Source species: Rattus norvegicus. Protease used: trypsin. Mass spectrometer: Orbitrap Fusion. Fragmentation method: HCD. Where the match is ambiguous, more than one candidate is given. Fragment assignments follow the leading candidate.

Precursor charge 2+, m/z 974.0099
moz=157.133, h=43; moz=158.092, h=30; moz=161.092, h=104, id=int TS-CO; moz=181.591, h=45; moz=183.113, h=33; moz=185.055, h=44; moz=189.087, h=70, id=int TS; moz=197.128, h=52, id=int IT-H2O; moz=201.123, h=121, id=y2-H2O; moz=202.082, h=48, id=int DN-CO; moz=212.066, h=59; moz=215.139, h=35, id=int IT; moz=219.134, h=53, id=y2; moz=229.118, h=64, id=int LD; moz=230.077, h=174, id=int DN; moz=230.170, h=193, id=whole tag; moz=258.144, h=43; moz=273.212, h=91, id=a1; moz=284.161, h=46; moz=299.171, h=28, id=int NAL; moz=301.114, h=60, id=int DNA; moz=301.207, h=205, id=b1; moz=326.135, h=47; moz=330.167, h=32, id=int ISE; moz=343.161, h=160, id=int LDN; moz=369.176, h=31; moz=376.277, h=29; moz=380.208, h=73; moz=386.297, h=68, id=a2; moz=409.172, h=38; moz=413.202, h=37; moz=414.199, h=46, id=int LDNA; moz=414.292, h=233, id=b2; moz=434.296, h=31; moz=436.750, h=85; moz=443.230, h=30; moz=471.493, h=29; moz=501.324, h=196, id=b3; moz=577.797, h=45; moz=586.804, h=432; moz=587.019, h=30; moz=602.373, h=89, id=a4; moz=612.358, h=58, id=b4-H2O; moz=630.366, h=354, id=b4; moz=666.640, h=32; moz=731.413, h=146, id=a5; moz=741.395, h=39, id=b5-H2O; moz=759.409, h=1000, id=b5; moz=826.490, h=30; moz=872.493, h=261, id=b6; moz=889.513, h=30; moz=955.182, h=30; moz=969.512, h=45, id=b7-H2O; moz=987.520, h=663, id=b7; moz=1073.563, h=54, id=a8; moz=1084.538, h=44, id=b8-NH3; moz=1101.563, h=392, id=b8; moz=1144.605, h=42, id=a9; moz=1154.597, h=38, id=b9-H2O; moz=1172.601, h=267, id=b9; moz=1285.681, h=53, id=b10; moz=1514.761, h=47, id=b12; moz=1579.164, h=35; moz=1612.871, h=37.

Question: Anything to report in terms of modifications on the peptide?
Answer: Yes. Reportable: a TMT 6/10/11-plex tag on the N-terminus.

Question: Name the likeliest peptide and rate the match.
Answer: [TMT6plex]-AISEELDNALNDITSL
Posterior probability: 0.99
Other possibilities: -

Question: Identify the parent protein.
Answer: Tropomyosin beta chain (Tpm2, P58775), residues 269 to 284; the same sequence is also encoded elsewhere (other genes: 1).

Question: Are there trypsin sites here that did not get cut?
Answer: Zero.